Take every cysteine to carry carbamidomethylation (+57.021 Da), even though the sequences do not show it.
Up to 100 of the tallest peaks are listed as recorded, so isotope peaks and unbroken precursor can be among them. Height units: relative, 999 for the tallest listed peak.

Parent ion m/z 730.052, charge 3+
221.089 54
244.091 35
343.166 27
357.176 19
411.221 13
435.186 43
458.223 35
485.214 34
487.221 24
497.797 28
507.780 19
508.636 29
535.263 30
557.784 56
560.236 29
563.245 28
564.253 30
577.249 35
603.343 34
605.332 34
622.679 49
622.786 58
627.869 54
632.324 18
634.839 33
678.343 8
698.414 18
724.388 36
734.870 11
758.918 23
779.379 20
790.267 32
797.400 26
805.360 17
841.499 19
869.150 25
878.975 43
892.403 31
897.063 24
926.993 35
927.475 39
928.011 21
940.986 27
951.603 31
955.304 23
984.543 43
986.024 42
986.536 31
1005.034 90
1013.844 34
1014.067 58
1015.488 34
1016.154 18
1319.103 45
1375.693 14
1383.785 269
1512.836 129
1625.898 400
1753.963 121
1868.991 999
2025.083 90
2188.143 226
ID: YGVN[+0.9840]QLEEMLRPLVEAGLR (fairly high, 85%); alternatively none of these (very low, 15%)
Modified residues: deamidation on N4
Elemental formula: C96H158N26O30S
Cleavages seen: 8 of 18
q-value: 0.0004
Protein match: Delta-aminolevulinic acid dehydratase (Alad, P10518)
Taxon: Mus musculus
Neutral mass: 2187.134 Da
Order not fixed by the main ion series: M9-R19
Annotated peaks: 1868.991 = y16; 1625.898 = y14; 1383.785 = y12; 2188.143 = parent; 1512.836 = y13; 1753.963 = y15; 2025.083 = y18; 221.089 = b2; 627.869 = y11^2+; 435.186 = b4; 984.543 = y17^2+; 724.388 = parent-NH3^3+; 244.091 = int(N[+0.9840]Q); 563.245 = b5; 357.176 = int(N[+0.9840]QL); 805.360 = b7

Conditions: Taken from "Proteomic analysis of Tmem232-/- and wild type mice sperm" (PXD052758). Organism of origin: Mus musculus. Sample details: material: sperm from caudal epididymis; time: 8 weeks old; multiplexed genotypes: Tmem232 knockout and wild type. For digestion, trypsin was used. Source instrument: timsTOF Pro. The peak lists were processed by MaxQuant, which moves fragments of known charge to their 1+ m/z.